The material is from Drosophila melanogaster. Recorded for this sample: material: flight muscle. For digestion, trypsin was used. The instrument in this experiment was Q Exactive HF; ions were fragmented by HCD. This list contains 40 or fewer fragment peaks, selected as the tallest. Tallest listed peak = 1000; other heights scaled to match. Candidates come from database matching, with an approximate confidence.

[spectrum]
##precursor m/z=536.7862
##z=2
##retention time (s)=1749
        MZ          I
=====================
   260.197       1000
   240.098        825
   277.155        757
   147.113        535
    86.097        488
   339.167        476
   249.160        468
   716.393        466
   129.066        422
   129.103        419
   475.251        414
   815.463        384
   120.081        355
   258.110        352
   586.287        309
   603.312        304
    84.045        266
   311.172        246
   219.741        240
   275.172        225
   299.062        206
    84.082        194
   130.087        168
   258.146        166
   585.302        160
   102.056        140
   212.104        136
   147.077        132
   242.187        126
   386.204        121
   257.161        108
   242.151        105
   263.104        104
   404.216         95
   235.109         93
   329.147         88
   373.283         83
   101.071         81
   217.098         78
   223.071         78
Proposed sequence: EQVLQAEQK
Confidence in the match: almost certain, 99%
Also possible: -
Modifications: none
Chemical formula: C45H77N13O17
Theoretical neutral mass: 1071.5560 Da
Error: +1.7 ppm
Explained intensity: 60%
Backbone bonds with an ion: 7 of 8
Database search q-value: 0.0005
Precursor neutral mass: 1071.558 Da
Identified fragments:
84.045,immonium E-H2O
84.082,immonium K-NH3
86.097,immonium L/I
101.071,immonium Q
102.056,a1
129.103,y1-H2O
130.087,y1-NH3
147.113,y1
240.098,b2-H2O
242.151,internal LQ
257.161,y2-H2O
258.110,b2
258.146,y2-NH3
275.172,y2
329.147,internal QAE
339.167,b3-H2O
386.204,y3-H2O
404.216,y3
475.251,y4
585.302,y5-H2O
586.287,y5-NH3
603.312,y5
716.393,y6
815.463,y7